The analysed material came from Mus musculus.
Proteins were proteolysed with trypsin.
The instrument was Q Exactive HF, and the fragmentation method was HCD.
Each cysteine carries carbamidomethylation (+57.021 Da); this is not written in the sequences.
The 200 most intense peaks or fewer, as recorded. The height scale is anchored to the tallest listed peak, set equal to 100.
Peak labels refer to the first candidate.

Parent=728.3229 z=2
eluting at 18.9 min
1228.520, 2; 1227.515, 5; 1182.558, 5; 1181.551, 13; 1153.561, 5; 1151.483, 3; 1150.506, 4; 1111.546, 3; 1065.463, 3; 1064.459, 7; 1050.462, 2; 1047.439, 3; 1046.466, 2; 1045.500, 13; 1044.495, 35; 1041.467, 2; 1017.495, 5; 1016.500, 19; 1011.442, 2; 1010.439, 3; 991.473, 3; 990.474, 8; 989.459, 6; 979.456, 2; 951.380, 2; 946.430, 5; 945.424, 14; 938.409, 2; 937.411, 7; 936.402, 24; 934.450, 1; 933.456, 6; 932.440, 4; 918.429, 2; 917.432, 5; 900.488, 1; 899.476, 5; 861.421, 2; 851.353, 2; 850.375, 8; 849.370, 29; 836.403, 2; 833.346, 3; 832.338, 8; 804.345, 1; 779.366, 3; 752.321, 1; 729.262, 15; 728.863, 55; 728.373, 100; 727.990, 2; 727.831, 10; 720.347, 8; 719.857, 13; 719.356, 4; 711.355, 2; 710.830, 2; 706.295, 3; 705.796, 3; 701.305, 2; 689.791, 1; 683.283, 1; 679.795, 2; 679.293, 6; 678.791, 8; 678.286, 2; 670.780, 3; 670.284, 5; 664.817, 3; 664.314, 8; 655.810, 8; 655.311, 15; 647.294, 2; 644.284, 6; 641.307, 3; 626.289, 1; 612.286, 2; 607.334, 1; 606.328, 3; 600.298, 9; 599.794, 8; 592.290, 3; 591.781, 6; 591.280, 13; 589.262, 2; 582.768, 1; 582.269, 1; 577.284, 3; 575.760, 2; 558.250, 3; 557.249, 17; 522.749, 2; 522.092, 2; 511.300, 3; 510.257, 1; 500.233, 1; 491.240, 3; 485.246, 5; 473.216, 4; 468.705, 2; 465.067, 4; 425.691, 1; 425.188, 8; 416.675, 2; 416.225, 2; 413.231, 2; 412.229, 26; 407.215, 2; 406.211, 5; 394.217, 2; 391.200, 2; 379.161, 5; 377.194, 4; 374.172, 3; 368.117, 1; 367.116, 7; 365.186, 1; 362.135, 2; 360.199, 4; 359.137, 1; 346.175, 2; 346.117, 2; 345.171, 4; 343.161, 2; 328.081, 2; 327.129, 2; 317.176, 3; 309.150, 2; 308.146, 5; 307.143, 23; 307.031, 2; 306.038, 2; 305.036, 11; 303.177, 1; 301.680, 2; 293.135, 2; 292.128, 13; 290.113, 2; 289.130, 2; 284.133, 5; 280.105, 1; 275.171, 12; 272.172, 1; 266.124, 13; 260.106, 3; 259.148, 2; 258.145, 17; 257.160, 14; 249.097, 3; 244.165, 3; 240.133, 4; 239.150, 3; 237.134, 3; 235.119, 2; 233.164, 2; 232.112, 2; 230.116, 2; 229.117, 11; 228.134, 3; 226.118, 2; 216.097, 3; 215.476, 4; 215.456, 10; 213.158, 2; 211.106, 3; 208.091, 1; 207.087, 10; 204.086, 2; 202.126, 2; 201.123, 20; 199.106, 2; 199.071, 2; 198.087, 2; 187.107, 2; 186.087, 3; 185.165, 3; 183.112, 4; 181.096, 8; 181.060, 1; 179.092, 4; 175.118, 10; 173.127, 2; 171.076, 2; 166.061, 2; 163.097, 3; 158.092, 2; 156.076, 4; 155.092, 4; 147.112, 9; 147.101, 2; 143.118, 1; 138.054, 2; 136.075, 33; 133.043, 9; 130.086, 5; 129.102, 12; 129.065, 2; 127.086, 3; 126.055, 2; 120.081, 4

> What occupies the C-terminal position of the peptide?
R, arginine.

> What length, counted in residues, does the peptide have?
Residues: 12.

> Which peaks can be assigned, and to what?
175.12 y1, 303.18 y2, 360.20 y3, 491.24 y4, 592.29 y5, 752.32 y6, 849.37 y7, 425.19 y7^2+, 936.40 y8, 468.71 y8^2+, 1064.46 y9, 1227.52 y10, 229.12 b2, 158.09 y1-NH3, 832.34 y7-NH3, 416.68 y7-NH3^2+, 1047.44 y9-NH3, 211.11 b2-H2O, 374.17 b3-H2O, 589.26 b5-H2O, 201.12 a2, 359.14 internal PCT, 379.16 internal YQS, 391.20 internal VYQ, 133.04 imm. C(cam), 136.08 imm. Y, 202.13 a2 iso1, 425.69 y7^2+ iso1, 833.35 y7-NH3 iso1, 850.38 y7 iso1, 937.41 y8 iso1, 938.41 y8 iso2, 1065.46 y9 iso1, 1228.52 y10 iso1

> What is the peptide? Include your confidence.
EVYQSPCTMGQR (confidence 99%)

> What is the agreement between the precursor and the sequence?
The theoretical value, m/z 728.3214, yields a relative error of +2.1 ppm.

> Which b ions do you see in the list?
b2.